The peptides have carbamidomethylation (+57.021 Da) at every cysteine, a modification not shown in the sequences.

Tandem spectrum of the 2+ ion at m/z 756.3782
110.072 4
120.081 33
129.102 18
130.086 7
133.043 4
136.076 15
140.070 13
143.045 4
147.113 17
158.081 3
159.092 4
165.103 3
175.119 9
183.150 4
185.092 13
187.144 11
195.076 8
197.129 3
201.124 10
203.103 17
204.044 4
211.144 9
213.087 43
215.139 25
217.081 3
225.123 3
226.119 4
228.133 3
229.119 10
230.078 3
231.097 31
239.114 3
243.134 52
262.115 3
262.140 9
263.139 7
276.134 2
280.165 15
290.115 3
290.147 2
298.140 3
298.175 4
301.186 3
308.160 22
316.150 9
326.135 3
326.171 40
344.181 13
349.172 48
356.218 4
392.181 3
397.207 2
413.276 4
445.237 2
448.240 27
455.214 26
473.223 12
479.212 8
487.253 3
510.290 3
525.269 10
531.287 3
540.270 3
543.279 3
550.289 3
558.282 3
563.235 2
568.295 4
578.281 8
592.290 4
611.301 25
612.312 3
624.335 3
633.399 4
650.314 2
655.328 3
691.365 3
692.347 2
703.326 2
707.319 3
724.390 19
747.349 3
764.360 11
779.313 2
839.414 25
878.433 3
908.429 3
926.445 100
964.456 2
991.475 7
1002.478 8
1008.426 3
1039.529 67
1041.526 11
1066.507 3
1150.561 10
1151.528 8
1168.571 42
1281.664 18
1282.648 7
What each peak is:
- y1+ +K, 147.113
- y2+ +D, 262.140
- y3+ +S, 349.172
- y4+ +V, 448.240
- y5+ +Y, 611.301
- y6+ +L, 724.390
- y7+ +D, 839.414
- y8+ +S, 926.445
- y9+ +L, 1039.529
- y10+ +E, 1168.571
- y11+ +L, 1281.664
- b2+ +ET, 231.097
- b3+ +L, 344.181
- b4+ +E, 473.223
- y1-H2O+, 129.102
- y1-NH3+, 130.086
- y8-H2O+, 908.429
- y10-H2O+, 1150.561
- b2-H2O+, 213.087
- b3-H2O+, 326.171
- b4-H2O+, 455.214
- b5-H2O+, 568.295
- b6-H2O+, 655.328
- a2+, 203.103
- int TL-CO, 187.144
- int TL-H2O, 197.129
- int LS, 201.124
- int TL, 215.139
- int LE-H2O, 225.123
- int DL, 229.119
- int LE, 243.134
- int YV, 263.139
- int LSD-H2O, 298.140
- int LSD, 316.150
- int LEL, 356.218
- int DLY, 392.181
- int SDLY, 479.212
- immonium Y, 136.076
Leading candidate: ETLELSDLYVSDK (confidence 0.99)
Molecular formula: C66H106N14O26; Theoretical neutral mass: 1510.7403 Da; Bonds covered: 11 of 12; Protein: EH domain-binding protein 1 (EHBP1, Q8NDI1); Protein positions: 693-705; Precursor neutral mass: 1510.742 Da

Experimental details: In terms of species, the sample is from Homo sapiens. Experimental condition: run type: fraction series; strain: Hep3B; material: cells; health: hepatocellular carcinoma; method: Q Exactive, data-dependent LC-MS/MS; fraction: fraction 23. Fragmentation used: HCD.